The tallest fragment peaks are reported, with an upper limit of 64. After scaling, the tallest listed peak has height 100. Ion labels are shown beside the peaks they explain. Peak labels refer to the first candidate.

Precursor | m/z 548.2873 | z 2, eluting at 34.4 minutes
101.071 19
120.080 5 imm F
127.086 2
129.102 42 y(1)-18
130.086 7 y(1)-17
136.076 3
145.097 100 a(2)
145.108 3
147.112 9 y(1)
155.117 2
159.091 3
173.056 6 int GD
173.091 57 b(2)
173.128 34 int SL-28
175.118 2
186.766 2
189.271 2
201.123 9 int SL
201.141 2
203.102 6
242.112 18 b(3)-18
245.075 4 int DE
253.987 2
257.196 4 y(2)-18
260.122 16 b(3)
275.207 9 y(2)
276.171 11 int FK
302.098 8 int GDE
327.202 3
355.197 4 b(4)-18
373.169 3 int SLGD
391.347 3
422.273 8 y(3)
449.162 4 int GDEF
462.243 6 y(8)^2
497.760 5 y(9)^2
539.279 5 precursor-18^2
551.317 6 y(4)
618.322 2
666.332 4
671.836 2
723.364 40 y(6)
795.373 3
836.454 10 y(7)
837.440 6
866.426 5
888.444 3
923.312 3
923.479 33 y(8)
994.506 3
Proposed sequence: TASLGDEFKK (confidence 99%)
Modifications: none; Chemical formula: C48H78N12O17; Calculated monoisotopic mass: 1094.5608 Da; Precursor mass error: -0.7 ppm; Bonds covered: 8 of 9

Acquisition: Digestion was done with trypsin. Instrument: Q Exactive (fragmentation by HCD).